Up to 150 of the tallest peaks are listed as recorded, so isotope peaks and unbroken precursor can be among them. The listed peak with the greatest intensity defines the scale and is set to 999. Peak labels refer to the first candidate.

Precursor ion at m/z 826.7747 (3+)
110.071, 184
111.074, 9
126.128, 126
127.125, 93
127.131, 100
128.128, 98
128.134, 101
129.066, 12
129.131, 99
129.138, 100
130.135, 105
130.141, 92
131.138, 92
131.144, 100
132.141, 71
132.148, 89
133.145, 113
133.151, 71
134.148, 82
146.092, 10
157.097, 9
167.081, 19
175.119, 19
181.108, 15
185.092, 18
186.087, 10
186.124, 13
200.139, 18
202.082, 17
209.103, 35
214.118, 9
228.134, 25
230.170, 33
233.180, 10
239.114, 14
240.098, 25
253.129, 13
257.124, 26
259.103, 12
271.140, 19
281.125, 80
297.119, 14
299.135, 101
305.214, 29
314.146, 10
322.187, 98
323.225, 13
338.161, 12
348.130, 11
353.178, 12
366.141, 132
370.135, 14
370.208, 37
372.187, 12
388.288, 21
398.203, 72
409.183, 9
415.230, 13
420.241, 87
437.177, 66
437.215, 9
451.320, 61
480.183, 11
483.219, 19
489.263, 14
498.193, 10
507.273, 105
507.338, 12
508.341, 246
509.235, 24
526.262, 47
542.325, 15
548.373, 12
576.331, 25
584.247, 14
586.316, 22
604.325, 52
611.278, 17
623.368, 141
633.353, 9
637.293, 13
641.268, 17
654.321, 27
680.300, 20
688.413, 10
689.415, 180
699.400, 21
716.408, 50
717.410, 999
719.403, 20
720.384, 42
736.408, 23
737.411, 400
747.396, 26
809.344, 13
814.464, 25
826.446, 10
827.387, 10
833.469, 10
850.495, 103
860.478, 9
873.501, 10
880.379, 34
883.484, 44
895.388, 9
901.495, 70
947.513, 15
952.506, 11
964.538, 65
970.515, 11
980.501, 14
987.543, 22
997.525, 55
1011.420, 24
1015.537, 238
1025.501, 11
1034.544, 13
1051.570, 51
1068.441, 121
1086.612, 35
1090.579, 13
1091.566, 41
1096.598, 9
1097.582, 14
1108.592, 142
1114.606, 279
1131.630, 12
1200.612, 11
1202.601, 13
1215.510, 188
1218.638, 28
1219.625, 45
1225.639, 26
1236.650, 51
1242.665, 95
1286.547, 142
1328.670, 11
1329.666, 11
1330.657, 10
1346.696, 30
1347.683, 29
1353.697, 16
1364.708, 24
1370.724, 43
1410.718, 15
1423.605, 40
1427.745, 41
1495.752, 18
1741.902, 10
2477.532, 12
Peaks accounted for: 126.128 = tag reporter, 127.125 = tag reporter, 127.131 = tag reporter, 128.128 = tag reporter, 128.134 = tag reporter, 129.131 = tag reporter, 129.138 = tag reporter, 130.135 = tag reporter, 130.141 = tag reporter, 131.138 = tag reporter, 131.144 = tag reporter, 132.141 = tag reporter, 132.148 = tag reporter, 133.145 = tag reporter, 133.151 = tag reporter, 134.148 = tag reporter, 157.097 = internal-SP-CO, 167.081 = internal-SP-H2O, 185.092 = internal-SP, 186.087 = internal-QG, 186.124 = internal-NV-CO, 200.139 = internal-VQ-CO, 202.082 = internal-SN, 214.118 = internal-NV, 228.134 = internal-VQ, 257.124 = internal-QQ, 259.103 = internal-GSN, 281.125 = internal-PSN-H2O, 299.135 = internal-PSN, 305.214 = tag ion, 314.146 = internal-QQG, 372.187 = internal-GSNI, 398.203 = internal-PSNV, 420.241 = b1, 451.320 = y1, 489.263 = b2-H2O, 507.273 = b2, 508.341 = y2, 526.262 = internal-PSNVQ, 576.331 = a3, 586.316 = b3-H2O, 604.325 = b3, 623.368 = y3, 654.321 = internal-PSNVQQ, 689.415 = a4, 699.400 = b4-H2O, 717.410 = b4, 719.403 = y4-H2O, 720.384 = y4-NH3, 737.411 = y4, 814.464 = b5, 833.469 = y5-NH3, 850.495 = y5, 873.501 = a6, 883.484 = b6-H2O, 901.495 = b6, 947.513 = y6-NH3, 964.538 = y6, 987.543 = a7, 997.525 = b7-H2O, 1015.537 = b7, 1034.544 = y7-NH3, 1051.570 = y7, 1086.612 = a8, 1090.579 = y8-H2O, 1091.566 = y8-NH3, 1096.598 = b8-H2O, 1097.582 = b8-NH3, 1108.592 = y8, 1114.606 = b8, 1218.638 = y9-H2O, 1219.625 = y9-NH3, 1225.639 = b9-NH3, 1236.650 = y9, 1242.665 = b9, 1346.696 = y10-H2O, 1353.697 = b10-NH3, 1364.708 = y10, 1370.724 = b10, 1410.718 = b11-NH3, 1427.745 = b11, 1741.902 = b14
Best candidate: [TMTpro]-DSPLPSNVQQGSNINDGK[TMTpro] - 99%
Molecular formula: C92[13C]14H174N26[15N]4O37; Monoisotopic mass: 2477.3007 Da; Explained intensity: 76%; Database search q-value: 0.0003; Measured neutral mass: 2477.302 Da

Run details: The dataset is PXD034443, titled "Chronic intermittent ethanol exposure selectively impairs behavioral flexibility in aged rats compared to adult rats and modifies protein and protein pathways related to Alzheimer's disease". Taxon: Rattus norvegicus. Experimental condition: material: hippocampus; time: young adult (8 weeks old at start); tmt mix: ethanol gavage and water gavage rats; fraction: 20. The peptides result from digestion with trypsin. The instrument was Q Exactive HF.